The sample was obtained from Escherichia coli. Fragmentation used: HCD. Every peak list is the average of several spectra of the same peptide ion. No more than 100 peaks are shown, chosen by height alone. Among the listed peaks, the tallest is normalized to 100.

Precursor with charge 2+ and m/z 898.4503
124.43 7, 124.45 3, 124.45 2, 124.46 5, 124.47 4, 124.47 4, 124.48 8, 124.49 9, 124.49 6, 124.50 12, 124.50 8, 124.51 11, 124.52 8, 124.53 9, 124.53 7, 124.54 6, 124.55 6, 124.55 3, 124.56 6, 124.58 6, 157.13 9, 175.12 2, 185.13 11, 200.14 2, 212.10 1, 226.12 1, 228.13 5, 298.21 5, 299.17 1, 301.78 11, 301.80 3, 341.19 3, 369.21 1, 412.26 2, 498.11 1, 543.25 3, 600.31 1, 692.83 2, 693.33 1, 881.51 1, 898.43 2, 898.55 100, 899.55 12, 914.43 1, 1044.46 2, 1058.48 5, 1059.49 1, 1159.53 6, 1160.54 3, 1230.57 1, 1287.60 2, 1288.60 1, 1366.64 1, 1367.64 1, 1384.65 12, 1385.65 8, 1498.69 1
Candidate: AIINPGATGSGNTVSDGHK
P(correct): 99%
Chemical formula: C74H122N24O28 | Calculated monoisotopic mass: 1794.8860 Da | Bond coverage: 10 of 18 | Order taken from the database: A1-I2, G9-S10, G11-V14, S15-D16, G17-K19
Explained peaks: 157.13 [a2+] | 185.13 [b2+] | 226.12 [internal-PGA] | 298.21 [b3+] | 341.19 [y3+] | 412.26 [b4+] | 543.25 [y5+] | 692.83 [y15++] | 693.33 [y15++ isotope] | 914.43 [y9+] | 1058.48 [y11+] | 1059.49 [y11+ isotope] | 1159.53 [y12+] | 1160.54 [y12+ isotope] | 1230.57 [y13+] | 1287.60 [y14+] | 1288.60 [y14+ isotope] | 1366.64 [y15-H2O+] | 1367.64 [y15-H2O+ isotope] | 1384.65 [y15+] | 1385.65 [y15+ isotope] | 1498.69 [y16+]